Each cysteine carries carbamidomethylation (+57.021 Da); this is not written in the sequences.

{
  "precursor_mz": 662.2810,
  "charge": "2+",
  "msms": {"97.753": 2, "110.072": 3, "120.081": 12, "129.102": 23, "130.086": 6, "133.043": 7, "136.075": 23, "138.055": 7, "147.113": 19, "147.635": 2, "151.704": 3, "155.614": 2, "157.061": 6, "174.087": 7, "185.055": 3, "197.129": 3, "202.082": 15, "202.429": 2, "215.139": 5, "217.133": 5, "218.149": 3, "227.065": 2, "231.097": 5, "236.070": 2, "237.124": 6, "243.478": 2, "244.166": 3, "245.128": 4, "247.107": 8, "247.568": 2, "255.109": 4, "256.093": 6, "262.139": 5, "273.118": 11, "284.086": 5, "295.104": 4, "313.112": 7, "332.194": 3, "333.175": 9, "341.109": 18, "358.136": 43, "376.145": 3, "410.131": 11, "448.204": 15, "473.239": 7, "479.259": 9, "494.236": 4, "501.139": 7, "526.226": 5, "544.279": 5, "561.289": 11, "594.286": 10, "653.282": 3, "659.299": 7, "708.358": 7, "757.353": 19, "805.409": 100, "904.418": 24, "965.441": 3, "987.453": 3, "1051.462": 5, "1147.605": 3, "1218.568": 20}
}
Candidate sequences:
1) NSAM[Oxidation]FYDFNAK (90%)
Modified residues: oxidation on M4
Theoretical neutral mass: 1322.5601 Da
Explained intensity: 37%
Bonds covered: 9 of 10
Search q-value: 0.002
Order not shown by the fragments: N1-S2
Marked peaks:
Imm-F 120.08
y1-H2O 129.10
y1-NH3 130.09
Imm-Y 136.08
y1 147.11
a2 174.09
b2-NH3 185.06
b2 202.08
y2 218.15
a3 245.13
b3-H2O 255.11
b3-NH3 256.09
b3 273.12
y3 332.19
y4 479.26
y8 2+ 526.23
y5 594.29
parent-H2O 2+ 653.28
y6 757.35
y7 904.42
y8-CH4SO 987.45
y8 1051.46

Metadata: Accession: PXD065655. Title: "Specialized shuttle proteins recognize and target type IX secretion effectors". Derived from Flavobacterium johnsoniae. Recorded for this sample: strain: CJ1827 (streptomycin-resistant derivative of ATCC 17061); material: cell lysate; medium: Casitone Yeast Extract (CYE); extract: anti-GFP co-immunoprecipitation after DSSO cross-linking. The protease used was trypsin. Instrument | Q Exactive Plus. Fragment m/z values are singly charged equivalents where a charge could be assigned, and as recorded otherwise.